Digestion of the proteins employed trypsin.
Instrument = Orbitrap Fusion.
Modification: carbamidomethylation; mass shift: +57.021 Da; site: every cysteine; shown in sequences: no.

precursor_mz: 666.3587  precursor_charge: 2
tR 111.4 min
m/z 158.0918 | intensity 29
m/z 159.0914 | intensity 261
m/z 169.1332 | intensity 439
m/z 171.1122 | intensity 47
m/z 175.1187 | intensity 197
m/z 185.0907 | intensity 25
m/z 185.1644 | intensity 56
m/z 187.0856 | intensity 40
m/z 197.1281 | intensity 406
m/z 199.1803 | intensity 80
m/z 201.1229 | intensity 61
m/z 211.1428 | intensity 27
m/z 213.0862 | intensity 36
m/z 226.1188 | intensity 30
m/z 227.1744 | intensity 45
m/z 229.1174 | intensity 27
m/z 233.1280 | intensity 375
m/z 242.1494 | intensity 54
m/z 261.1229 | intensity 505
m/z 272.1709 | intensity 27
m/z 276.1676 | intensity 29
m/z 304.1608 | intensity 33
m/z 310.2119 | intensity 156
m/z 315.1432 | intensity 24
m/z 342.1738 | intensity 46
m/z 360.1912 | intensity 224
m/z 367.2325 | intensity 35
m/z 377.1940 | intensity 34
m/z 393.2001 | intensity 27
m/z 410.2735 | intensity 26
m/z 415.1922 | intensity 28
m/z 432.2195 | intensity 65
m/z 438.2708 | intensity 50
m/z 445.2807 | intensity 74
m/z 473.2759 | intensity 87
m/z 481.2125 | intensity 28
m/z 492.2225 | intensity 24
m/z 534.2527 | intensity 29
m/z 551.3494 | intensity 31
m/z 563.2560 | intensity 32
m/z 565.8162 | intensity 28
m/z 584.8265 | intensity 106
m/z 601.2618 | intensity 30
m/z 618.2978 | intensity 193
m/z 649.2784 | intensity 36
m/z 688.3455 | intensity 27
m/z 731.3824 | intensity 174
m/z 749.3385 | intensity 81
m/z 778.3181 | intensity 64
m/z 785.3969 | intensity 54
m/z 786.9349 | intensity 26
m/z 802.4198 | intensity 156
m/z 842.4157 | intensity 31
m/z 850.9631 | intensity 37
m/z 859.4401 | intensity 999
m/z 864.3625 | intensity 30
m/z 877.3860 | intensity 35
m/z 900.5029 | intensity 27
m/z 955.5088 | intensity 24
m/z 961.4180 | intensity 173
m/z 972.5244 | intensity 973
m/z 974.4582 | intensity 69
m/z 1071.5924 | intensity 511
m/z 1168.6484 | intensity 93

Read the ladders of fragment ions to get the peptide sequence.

Since the precursor at m/z 666.3587 has charge 2+, its neutral mass is 1330.703 Da.

Reading from the C-terminal end, the y series starts at water plus a proton (19.018):
y1 175.1187: +156.1009 = R
y2 304.1608: +129.0421 = E
y3 432.2195: +128.0587 = Q
y4 618.2978: +186.0783 = W
y5 731.3824: +113.0846 = L/I
y6 802.4198: +71.0374 = A
y7 859.4401: +57.0203 = G
y8 972.5244: +113.0843 = L/I
y9 1071.5924: +99.0680 = V
y10 1168.6484: +97.0560 = P
Between the last y ion and the whole peptide (MH+): 163.06 = Y

The b series is read from the N-terminus and starts from a proton (1.007):
b2 261.1229: +260.1156 = possibly L/I + M(+15.99), or P + Y
b3 360.1912: +99.0683 = V
b4 473.2759: +113.0847 = L/I
b 900.5029: +427.2270 = an unassigned stretch
From the last b ion up to MH+ less water: 413.20 = an unassigned stretch

Answer: the peptide is YPVLGALWQER, with calculated mass 1330.703 Da. The masses do not tell L from I, so that choice is not read from the ladders.

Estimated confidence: almost certain, 99%
Fragment annotation: y(1)-NH3 at 158.0918 | immonium W at 159.0914 | int. PV-CO at 169.1332 | int. LG at 171.1122 | y(1) at 175.1187 | int. PV at 197.1281 | a(2) at 233.1280 | int. LGA at 242.1494 | b(2) at 261.1229 | y(2) at 304.1608 | int. PVL at 310.2119 | int. WQ at 315.1432 | b(3) at 360.1912 | int. PVLG at 367.2325 | y(6)-NH3++ at 393.2001 | y(3)-NH3 at 415.1922 | y(3) at 432.2195 | int. PVLGA at 438.2708 | a(4) at 445.2807 | b(4) at 473.2759 | y(10)++ at 584.8265 | y(4) at 618.2978 | y(5) at 731.3824 | y(6)-NH3 at 785.3969 | y(6) at 802.4198 | y(7)-NH3 at 842.4157 | y(7) at 859.4401 | b(8) at 900.5029 | y(8) at 972.5244 | y(9) at 1071.5924 | y(10) at 1168.6484